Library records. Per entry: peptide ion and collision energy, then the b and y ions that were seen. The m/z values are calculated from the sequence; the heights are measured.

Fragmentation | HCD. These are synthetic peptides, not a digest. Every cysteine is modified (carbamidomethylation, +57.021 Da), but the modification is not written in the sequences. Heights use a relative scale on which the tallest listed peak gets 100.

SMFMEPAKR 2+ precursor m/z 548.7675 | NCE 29
175.119	14	y(1)
219.080	56	b(2)
236.156	2	y(4)++
300.677	2	y(5)++
303.214	1	y(2)
366.148	43	b(3)
366.197	6	y(6)++
374.251	3	y(3)
439.731	82	y(7)++
471.304	100	y(4)
497.189	4	b(4)
505.252	15	y(8)++
600.346	62	y(5)
626.231	2	b(5)
731.387	85	y(6)
878.455	98	y(7)
1009.496	1	y(8)

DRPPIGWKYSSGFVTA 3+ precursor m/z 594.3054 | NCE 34
191.103	100	y(2)
272.135	36	b(2)
369.188	8	b(3)
466.241	3	b(4)
480.245	5	y(9)++
557.296	8	b(9)++
579.325	30	b(5)
636.346	18	b(6)
644.328	8	b(11)++
672.838	11	b(12)++
746.373	16	b(13)++
795.907	7	b(14)++
822.426	43	b(7)
950.521	9	b(8)
1113.584	5	b(9)

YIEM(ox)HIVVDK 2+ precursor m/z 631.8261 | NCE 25
147.113	25	y(1)
262.140	52	y(2)
277.155	48	b(2)
355.713	1	y(6)++
361.208	37	y(3)
402.191	1	b(6)++
406.197	14	b(3)
429.231	6	y(7)++
451.726	2	b(7)++
460.277	27	y(4)
493.752	62	y(8)++
550.294	41	y(9)++
553.233	8	b(4)
558.773	5	b(9)++
573.361	14	y(5)
690.292	12	b(5)
710.420	25	y(6)
803.376	26	b(6)
857.455	23	y(7)
902.444	33	b(7)
986.498	100	y(8)
1001.512	34	b(8)
1099.582	5	y(9)
1116.539	25	b(9)

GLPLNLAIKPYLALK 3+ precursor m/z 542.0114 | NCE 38
147.113	73	y(1)
171.113	61	b(2)
260.197	54	y(2)
268.166	31	b(3)
331.234	16	y(3)
352.721	22	y(6)++
495.293	16	b(5)
508.829	17	y(9)++
565.371	11	y(10)++
607.381	10	y(5)
622.392	51	y(11)++
678.934	19	y(12)++
704.434	100	y(6)
727.461	10	y(13)++
832.529	42	y(7)
945.613	34	y(8)
1016.650	51	y(9)
1017.646	21	b(10)

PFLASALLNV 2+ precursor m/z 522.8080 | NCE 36
118.086	29	y(1)
232.129	73	y(2)
245.128	91	b(2)
358.213	95	b(3)
429.250	73	b(4)
516.282	32	b(5)
587.319	100	b(6)
700.403	49	b(7)
813.487	3	b(8)